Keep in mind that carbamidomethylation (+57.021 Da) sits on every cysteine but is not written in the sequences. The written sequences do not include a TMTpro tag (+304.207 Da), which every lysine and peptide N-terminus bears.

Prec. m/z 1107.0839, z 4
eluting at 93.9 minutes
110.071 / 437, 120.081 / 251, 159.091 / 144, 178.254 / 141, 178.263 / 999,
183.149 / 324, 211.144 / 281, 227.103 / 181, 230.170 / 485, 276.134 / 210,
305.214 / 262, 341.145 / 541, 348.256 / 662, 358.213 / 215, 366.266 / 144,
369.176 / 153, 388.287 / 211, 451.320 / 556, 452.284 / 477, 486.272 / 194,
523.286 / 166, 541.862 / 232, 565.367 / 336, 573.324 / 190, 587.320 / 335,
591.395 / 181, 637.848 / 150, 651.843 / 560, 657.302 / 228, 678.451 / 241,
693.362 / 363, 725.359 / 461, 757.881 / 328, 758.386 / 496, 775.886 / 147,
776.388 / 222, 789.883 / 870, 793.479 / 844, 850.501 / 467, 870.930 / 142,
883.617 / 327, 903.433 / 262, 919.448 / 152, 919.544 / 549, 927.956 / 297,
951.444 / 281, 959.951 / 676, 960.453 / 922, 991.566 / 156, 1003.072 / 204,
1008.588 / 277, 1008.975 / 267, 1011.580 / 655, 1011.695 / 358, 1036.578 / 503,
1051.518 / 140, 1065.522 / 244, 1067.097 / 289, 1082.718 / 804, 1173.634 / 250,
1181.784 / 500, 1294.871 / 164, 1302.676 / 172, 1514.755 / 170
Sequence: FILDGWHEM[Oxidation]EPENPLFQPSPSMNNLVAQKK
Chance of being right: 0.99
Other candidates: n/a
Mods: oxidation on M9
Matched intensity: 70%
Backbone bonds with an ion: 18 of 29
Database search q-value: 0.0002
Organism: Mus musculus
Interpreted peaks:
* 960.453 = b13^2 13C
* 789.883 = b10^2
* 793.479 = b4
* 1082.718 = y4
* 959.951 = b13^2
* 1011.580 = y13^2
* 651.843 = b8^2
* 451.320 = y1
* 919.544 = y11^2
* 341.145 = internal-PEN
* 1036.578 = b6
* 1181.784 = y5
* 452.284 = b1
* 850.501 = b5
* 725.359 = b9^2
* 110.071 = imm H
* 565.367 = b2
* 587.320 = b7^2
* 883.617 = y2
* 183.149 = internal-PL-CO
* 1067.097 = y14-NH3^2
* 211.144 = internal-PL
* 951.444 = b13-NH3^2
* 1008.588 = a6
* 305.214 = intact tag
* 120.081 = imm F
* 1173.634 = b7
* 678.451 = b3
* 541.862 = y4^2
* 657.302 = internal-PSMNNL
* 358.213 = internal-PLF
* 276.134 = internal-FQ
* 1003.072 = y13-NH3^2
* 486.272 = internal-PLFQ
* 227.103 = internal-EP
* 591.395 = y5^2
* 1302.676 = b8
* 1514.755 = b10-CH4SO
* 1294.871 = y6
* 369.176 = internal-PSPS
* 159.091 = imm W

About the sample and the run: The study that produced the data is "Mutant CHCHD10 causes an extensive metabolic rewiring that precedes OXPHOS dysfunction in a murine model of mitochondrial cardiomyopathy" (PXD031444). Biological source: Mus musculus. Conditions of this sample: material: heart. The proteins underwent trypsin digestion. Fragment spectra were generated by HCD and measured on Orbitrap Fusion Lumos.